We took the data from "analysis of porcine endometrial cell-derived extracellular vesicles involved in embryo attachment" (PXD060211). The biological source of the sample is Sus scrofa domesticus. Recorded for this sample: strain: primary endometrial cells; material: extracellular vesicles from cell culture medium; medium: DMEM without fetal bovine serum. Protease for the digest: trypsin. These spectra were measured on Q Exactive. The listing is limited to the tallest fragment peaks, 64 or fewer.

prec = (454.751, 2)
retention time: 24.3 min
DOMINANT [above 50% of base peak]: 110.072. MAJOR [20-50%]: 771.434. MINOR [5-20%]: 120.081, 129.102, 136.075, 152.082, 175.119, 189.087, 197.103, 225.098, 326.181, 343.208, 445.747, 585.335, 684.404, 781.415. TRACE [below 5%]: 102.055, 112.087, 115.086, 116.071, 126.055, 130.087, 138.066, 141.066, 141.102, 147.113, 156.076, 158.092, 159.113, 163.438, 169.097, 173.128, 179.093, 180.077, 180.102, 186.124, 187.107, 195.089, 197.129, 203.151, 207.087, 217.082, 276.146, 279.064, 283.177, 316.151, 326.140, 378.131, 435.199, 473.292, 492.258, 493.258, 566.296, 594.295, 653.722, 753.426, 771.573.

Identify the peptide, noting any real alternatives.
HSVELPAR, confident, 99%

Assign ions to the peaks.
175.119 is y1 +R, 343.208 is y3 +PA, 585.335 is y5 +EL, 684.404 is y6 +V, 771.434 is y7 +S, 225.098 is b2 +HS, 566.296 is b5 +VEL, 158.092 is y1-NH3, 326.181 is y3-NH3, 753.426 is y7-H2O, 207.087 is b2-H2O, 435.199 is b4-H2O, 197.103 is a2, 445.747 is parent-H2O++, 141.102 is int(PA-CO), 159.113 is int(SV-CO), 169.097 is int(PA), 187.107 is int(SV), 316.151 is int(SVE), 102.055 is imm E, 110.072 is imm H, 112.087 is imm R-NH3

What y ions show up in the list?
y1, y3, y5, y6 and y7.